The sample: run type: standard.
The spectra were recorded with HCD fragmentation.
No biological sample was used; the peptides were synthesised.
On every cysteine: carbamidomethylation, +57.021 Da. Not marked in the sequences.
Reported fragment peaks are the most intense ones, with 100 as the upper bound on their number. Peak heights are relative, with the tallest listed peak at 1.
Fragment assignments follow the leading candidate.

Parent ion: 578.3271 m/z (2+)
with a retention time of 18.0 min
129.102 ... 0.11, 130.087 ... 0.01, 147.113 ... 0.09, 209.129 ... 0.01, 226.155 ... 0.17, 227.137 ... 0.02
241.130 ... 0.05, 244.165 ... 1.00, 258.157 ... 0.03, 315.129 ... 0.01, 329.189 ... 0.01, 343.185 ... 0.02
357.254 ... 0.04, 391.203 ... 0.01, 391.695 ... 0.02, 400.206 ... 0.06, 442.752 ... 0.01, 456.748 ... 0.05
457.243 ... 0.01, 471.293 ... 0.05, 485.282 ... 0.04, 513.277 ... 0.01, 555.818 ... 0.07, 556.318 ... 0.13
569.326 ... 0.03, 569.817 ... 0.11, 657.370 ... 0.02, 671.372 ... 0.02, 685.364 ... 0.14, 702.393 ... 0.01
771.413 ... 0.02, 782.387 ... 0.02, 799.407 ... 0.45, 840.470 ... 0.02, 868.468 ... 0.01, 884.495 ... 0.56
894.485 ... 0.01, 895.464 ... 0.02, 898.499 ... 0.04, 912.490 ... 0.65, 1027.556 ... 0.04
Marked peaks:
* 147.113 = y1
* 244.165 = y2
* 357.254 = y3
* 471.293 = y4
* 671.372 = y6
* 898.499 = y8
* 258.157 = b2
* 485.282 = b4
* 556.318 = b5
* 685.364 = b6
* 343.185 = b6++
* 799.407 = b7
* 400.206 = b7++
* 912.490 = b8
* 456.748 = b8++
* 129.102 = y1-H2O
* 130.087 = y1-NH3
* 226.155 = y2-H2O
* 227.137 = y2-NH3
* 241.130 = b2-NH3
* 782.387 = b7-NH3
* 391.203 = b7-H2O++
* 391.695 = b7-NH3++
* 894.485 = b8-H2O
* 895.464 = b8-NH3
* 657.370 = a6
* 771.413 = a7
* 884.495 = a8
* 569.326 = p-H2O++
* 569.817 = p-NH3++
* 315.129 = AEN internal
Proposed sequence: TRVQAENLPK, high
PTMs: none; Elemental formula: C49H86N16O16; Calculated monoisotopic mass: 1154.6408 Da; Error: -1.0 ppm; Intensity explained: 95%; Observed mass: 1154.640 Da; Order taken from the database: T1-R2, V3-Q4